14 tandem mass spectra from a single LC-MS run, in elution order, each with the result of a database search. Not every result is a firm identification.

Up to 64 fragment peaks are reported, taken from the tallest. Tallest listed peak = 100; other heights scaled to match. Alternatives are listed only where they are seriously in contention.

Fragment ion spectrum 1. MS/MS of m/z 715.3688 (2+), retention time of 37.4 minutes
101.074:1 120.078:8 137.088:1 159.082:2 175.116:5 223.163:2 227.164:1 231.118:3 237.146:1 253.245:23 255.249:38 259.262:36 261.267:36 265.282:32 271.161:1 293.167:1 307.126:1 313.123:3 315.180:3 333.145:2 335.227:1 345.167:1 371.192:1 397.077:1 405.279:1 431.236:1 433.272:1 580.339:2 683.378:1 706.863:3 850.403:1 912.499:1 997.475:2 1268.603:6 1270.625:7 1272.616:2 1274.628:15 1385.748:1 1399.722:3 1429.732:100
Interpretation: [+304.2071]-QFSSASSQQR (confidence 0.90)
Observed mass: 1428.723 Da
Ions assigned:
175.116	y1
431.236	y3
850.403	y8
997.475	y9
433.272	b1
580.339	b2
405.279	a1
706.863	prec-NH3 2+
1429.732	prec
120.078	Imm-F

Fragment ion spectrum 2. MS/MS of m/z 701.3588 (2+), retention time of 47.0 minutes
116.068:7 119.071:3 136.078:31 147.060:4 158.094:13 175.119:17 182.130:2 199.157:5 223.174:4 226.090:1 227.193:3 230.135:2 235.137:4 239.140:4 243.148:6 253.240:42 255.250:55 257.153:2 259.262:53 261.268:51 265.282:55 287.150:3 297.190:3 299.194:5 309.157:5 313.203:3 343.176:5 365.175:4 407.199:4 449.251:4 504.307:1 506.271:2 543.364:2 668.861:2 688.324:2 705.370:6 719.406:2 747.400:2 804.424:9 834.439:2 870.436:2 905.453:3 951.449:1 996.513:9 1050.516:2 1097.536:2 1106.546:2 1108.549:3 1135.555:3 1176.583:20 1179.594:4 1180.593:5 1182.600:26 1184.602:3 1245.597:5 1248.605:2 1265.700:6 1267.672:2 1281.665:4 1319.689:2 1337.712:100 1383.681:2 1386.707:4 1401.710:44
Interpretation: [+304.2071]-QAENGM[+15.9949]YIR (confidence 0.90)
Observed mass: 1400.703 Da
Ions assigned:
175.119	y1
504.307	b2
747.400	b4
804.424	b5
951.449	b6
158.094	y1-NH3
705.370	y6-CH4SO
905.453	y8-CH4SO
1050.516	b7-CH4SO
719.406	a4
1401.710	prec
136.078	Imm-Y

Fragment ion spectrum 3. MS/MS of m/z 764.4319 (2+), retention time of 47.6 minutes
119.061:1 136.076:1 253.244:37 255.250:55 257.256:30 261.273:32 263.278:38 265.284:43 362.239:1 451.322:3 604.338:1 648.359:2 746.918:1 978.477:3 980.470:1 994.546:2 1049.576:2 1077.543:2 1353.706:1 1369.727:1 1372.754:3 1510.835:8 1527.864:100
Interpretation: [+304.2071]-GATNNSEVK[+304.2071] (confidence 0.90)
Observed mass: 1526.849 Da
Ions assigned:
451.322	y1
994.546	y6
362.239	b1
648.359	b4
978.477	b7
1077.543	b8
1527.864	prec

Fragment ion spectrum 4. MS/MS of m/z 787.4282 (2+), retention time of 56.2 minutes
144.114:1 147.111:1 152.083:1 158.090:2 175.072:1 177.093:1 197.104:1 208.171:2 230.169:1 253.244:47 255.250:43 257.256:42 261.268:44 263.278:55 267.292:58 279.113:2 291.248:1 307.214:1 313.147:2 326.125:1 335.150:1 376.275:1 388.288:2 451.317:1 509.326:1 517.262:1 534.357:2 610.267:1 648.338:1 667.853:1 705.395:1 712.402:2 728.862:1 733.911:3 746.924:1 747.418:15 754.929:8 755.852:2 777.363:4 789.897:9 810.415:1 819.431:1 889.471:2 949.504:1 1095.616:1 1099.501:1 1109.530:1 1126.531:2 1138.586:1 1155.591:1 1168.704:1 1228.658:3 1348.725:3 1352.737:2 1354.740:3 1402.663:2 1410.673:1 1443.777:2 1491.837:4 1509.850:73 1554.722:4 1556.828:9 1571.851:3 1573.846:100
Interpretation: [+304.2071]-NNNELSM[+15.9949]K[+304.2071] (confidence 0.90)
Protein's organism: Cricetulus griseus | Observed mass: 1572.842 Da
Ions assigned:
451.317	y1
1155.591	y7
889.471	b5
534.357	y2-CH4SO
1138.586	y7-NH3
1573.846	prec

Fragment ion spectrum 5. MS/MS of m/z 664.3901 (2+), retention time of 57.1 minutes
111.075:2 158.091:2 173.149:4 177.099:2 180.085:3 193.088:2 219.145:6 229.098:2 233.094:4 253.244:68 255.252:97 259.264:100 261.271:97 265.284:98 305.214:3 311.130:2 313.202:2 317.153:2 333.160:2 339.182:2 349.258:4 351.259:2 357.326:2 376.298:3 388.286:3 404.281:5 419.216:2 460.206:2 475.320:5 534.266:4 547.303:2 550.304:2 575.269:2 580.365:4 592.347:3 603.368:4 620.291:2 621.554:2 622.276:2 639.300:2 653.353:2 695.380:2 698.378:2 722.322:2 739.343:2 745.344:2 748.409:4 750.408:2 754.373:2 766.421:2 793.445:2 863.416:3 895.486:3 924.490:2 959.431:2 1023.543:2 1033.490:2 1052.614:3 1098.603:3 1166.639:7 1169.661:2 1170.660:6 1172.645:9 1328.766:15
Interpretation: [+304.2071]-VASADEK[+304.2071] (confidence 0.90)
Observed mass: 1326.766 Da
Ions assigned:
580.365	y2
695.380	y3
766.421	y4
924.490	y6
404.281	b1
475.320	b2
748.409	b5
305.214	cleaved tag

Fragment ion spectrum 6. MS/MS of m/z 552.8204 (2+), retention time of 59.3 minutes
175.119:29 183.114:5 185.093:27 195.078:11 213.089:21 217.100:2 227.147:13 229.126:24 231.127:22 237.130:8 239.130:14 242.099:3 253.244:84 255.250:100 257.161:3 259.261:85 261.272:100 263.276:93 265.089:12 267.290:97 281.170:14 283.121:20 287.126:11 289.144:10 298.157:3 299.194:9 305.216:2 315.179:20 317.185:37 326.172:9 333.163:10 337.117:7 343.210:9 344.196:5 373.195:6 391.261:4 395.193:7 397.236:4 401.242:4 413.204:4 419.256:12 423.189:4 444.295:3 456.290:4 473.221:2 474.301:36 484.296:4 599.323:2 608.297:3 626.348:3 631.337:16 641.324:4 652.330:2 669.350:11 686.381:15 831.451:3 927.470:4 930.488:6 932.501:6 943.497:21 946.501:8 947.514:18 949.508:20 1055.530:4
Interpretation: [+304.2071]-NPDLSVR (confidence 0.90)
Protein's organism: Cricetulus griseus | Observed mass: 1103.626 Da
Ions assigned:
175.119	y1
474.301	y4
686.381	y6
419.256	b1
631.337	b3
831.451	b5
257.161	y2-NH3
343.210	y3-H2O
344.196	y3-NH3
456.290	y4-H2O
669.350	y6-NH3
391.261	a1
305.216	cleaved tag

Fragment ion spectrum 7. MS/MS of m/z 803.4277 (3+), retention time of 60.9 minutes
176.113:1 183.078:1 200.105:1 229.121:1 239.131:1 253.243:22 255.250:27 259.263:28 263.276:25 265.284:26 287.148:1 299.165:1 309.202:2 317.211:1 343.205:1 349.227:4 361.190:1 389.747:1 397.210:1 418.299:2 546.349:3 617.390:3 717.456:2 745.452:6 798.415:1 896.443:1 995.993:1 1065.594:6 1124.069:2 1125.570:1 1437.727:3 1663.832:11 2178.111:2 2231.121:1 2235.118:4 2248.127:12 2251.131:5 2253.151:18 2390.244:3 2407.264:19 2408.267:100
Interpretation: [+304.2071]-LQAQPEGAEDGTEGGGK[+304.2071]R (confidence 0.90)
Protein's organism: Cricetulus griseus | Observed mass: 2407.261 Da
Ions assigned:
389.747	y5 2+
1065.594	y8
1437.727	y12
1663.832	y14
896.443	y15 2+
995.993	y17 2+
418.299	b1
617.390	b3
745.452	b4
717.456	a4
2408.267	prec

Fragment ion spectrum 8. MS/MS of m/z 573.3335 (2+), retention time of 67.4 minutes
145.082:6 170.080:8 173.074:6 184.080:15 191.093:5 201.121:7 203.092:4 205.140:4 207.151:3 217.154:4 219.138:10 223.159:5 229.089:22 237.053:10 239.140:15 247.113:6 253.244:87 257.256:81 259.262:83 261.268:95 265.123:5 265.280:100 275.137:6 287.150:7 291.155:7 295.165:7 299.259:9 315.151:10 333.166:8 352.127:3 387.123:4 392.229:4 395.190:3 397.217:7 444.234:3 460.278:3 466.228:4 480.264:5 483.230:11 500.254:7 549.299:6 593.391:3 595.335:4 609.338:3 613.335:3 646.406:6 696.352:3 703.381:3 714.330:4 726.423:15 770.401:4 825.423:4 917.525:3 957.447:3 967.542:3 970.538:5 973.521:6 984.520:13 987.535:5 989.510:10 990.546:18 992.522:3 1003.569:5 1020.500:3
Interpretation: [+304.2071]-DILPNNR (confidence 0.90)
Observed mass: 1144.652 Da
Ions assigned:
500.254	y4
613.335	y5
726.423	y6
646.406	b3
483.230	y4-NH3

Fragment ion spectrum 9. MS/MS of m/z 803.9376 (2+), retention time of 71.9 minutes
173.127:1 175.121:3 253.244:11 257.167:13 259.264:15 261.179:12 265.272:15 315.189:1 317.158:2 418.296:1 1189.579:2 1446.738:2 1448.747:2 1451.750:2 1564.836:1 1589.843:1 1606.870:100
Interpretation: [+304.2071]-ISASLQSQSPER (confidence 0.60) / anything else (confidence 0.40)
Observed mass: 1605.861 Da
Ions assigned:
175.121	y1
1189.579	y11
418.296	b1
1606.870	prec

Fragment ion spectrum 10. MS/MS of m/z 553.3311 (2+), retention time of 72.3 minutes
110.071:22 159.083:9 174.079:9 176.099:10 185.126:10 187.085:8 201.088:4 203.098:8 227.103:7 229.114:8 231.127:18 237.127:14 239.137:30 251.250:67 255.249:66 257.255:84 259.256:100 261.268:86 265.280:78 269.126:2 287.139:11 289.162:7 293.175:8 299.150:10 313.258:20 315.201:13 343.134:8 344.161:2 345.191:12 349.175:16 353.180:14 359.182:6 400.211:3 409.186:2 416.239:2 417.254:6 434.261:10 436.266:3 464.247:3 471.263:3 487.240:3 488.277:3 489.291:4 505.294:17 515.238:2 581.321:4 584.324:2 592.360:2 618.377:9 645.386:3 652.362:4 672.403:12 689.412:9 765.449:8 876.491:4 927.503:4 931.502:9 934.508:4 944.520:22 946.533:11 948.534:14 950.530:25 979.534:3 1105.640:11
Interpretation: [+304.2071]-EALALER (confidence 0.85) / anything else (confidence 0.15)
Protein's organism: Cricetulus griseus | Observed mass: 1104.648 Da
Ions assigned:
488.277	y4
672.403	y6
434.261	b1
505.294	b2
618.377	b3
689.412	b4
287.139	y2-NH3
471.263	y4-NH3

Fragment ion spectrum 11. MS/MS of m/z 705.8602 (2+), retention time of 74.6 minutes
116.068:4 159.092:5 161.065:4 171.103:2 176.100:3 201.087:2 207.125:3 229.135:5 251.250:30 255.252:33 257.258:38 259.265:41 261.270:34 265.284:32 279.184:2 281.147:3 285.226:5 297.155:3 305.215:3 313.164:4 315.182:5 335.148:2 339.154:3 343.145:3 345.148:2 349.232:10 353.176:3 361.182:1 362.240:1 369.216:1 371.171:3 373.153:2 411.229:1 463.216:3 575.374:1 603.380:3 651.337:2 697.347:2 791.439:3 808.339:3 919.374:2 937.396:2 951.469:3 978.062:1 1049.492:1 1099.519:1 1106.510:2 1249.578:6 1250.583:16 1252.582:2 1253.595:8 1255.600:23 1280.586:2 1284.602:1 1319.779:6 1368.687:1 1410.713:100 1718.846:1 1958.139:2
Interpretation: [+304.2071]-GLQGMC[+57.0215]VGER (confidence 0.90)
Protein's organism: Cricetulus griseus | Observed mass: 1409.706 Da
Ions assigned:
361.182	y3
808.339	y7
1049.492	y9
362.240	b1
603.380	b3
791.439	b5
951.469	b6
919.374	y8-NH3
575.374	a3
697.347	prec-NH3 2+
1410.713	prec
305.215	cleaved tag

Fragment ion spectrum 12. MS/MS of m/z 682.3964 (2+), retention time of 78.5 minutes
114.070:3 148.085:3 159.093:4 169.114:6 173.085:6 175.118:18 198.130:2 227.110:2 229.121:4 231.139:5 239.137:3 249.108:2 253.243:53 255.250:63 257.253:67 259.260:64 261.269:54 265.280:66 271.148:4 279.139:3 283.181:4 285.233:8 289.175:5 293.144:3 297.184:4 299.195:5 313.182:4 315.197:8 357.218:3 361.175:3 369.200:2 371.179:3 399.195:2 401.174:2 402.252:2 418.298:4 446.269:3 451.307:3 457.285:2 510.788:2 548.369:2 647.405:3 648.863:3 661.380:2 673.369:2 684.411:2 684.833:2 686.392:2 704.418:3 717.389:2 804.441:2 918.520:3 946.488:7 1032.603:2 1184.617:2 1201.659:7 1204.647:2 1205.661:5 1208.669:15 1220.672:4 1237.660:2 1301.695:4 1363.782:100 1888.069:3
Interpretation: [+304.2071]-LASAGVDTAVR (confidence 0.90)
Protein's organism: Cricetulus griseus | Observed mass: 1362.778 Da
Ions assigned:
175.118	y1
446.269	y4
717.389	y7
946.488	y10
418.298	b1
647.405	b4
704.418	b5
918.520	b7
548.369	a3
1363.782	prec

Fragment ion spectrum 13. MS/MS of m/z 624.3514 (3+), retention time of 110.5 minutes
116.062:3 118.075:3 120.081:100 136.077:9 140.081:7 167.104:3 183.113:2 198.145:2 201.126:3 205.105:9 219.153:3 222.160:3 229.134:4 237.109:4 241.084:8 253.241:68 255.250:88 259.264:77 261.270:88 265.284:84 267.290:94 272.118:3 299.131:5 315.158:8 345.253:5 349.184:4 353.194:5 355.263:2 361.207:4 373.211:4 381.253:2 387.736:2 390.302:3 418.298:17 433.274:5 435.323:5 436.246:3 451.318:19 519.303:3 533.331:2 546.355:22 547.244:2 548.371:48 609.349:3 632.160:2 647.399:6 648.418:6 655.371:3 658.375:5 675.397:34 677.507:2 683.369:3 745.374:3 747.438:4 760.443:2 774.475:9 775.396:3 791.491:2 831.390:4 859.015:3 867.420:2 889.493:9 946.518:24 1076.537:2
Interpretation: [+304.2071]-LQEVDGFETPK[+304.2071] (confidence 0.99)
Protein's organism: Cricetulus griseus | Observed mass: 1870.032 Da
Ions assigned:
451.318	y1
548.371	y2
418.298	b1
546.355	b2
675.397	b3
889.493	b5
946.518	b6
760.443	y4-H2O
658.375	b3-NH3
390.302	a1
647.399	a3
120.081	Imm-F

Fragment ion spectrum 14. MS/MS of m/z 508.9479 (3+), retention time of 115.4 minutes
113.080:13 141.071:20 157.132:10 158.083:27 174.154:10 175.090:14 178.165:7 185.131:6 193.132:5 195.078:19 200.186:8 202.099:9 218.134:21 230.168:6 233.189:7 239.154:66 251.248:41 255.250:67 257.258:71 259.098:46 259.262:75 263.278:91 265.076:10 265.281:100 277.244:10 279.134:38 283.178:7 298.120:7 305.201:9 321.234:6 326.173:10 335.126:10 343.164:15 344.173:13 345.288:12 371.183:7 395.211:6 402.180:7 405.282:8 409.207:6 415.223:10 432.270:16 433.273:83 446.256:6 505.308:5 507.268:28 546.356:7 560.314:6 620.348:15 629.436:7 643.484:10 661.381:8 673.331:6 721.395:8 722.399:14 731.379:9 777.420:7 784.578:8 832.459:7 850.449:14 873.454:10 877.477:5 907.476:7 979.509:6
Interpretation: [+304.2071]-QIEETLANFR (confidence 0.90)
Observed mass: 1523.822 Da
Ions assigned:
507.268	y4
620.348	y5
721.395	y6
850.449	y7
433.273	b1
546.356	b2
405.282	a1

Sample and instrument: The sample material stems from Cricetulus griseus. Protein cleavage by trypsin. MS used: timsTOF Pro.